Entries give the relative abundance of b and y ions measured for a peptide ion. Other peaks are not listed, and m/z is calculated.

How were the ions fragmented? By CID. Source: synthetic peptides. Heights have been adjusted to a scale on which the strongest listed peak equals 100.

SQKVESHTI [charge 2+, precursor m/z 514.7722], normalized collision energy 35
216.098=27 "b_2";222.134=1 "b_4^2+";229.124=1 "y_4^2+"
233.150=14 "y_2";330.172=1 "b_6^2+";343.179=1 "y_6^2+"
344.193=8 "b_3";370.208=4 "y_3";398.701=25 "b_7^2+"
407.227=28 "y_7^2+";443.261=23 "b_4";449.225=100 "b_8^2+"
457.241=22 "y_4";471.256=3 "y_8^2+";572.304=26 "b_5"
586.283=20 "y_5";659.336=3 "b_6";685.352=42 "y_6"
796.395=34 "b_7";813.446=44 "y_7";897.442=1 "b_8"
941.505=1 "y_8"

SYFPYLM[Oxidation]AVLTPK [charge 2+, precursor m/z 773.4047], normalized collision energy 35
244.166=4 "y_2";251.103=7 "b_2";345.213=17 "y_3"
388.223=1 "y_7^2+";398.171=12 "b_3";444.765=1 "y_8^2+"
458.297=4 "y_4";495.224=1 "b_4";526.296=1 "y_9^2+"
557.366=2 "y_5";574.823=66 "y_10^2+";628.403=3 "y_6"
648.357=100 "y_11^2+";658.287=4 "b_5";729.889=1 "y_12^2+"
775.438=1 "y_7";888.522=5 "y_8";918.407=1 "b_7"
989.444=2 "b_8";1051.586=3 "y_9";1088.512=5 "b_9"
1148.638=72 "y_10";1201.596=17 "b_10";1295.707=5 "y_11"
1302.644=7 "b_11";1399.697=1 "b_12"

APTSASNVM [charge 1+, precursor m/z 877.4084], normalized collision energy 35
249.127=1 "y_2";270.145=1 "b_3";357.177=3 "b_4"
363.170=1 "y_3";428.214=7 "b_5";450.202=1 "y_4"
515.246=5 "b_6";521.239=1 "y_5";608.271=3 "y_6"
629.289=17 "b_7";709.319=2 "y_7";728.357=100 "b_8"
806.371=4 "y_8"